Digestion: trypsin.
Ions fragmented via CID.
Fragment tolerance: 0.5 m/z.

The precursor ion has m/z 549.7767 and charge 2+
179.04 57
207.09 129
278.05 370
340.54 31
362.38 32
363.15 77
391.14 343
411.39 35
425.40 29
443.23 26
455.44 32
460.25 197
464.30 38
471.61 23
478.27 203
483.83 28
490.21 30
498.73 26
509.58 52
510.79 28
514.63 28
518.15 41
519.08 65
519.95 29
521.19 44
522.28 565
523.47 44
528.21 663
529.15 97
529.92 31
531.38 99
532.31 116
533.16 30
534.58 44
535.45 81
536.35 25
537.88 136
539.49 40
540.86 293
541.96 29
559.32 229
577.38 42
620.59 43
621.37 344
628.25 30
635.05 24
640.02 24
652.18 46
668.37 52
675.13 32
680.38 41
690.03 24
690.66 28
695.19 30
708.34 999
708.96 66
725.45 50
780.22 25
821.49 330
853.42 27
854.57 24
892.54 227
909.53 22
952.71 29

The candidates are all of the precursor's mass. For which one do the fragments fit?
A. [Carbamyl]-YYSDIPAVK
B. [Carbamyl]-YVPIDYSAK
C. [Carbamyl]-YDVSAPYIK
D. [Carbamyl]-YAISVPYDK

D
Matched b and y ions per candidate: 4 for A, 3 for B, 4 for C and 13 for D.

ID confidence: fairly high, 90%
Ions assigned: 708.34: y6, 522.28: y4, 278.05: b2, 621.37: y5, 391.14: b3, 821.49: y7, 540.86: p-H2O++, 559.32: b5-H2O, 892.54: y8, 478.27: b4, 460.25: b4-H2O, 207.09: b1, 363.15: a3, 179.04: a1, 523.47: y4 M+1, 577.38: b5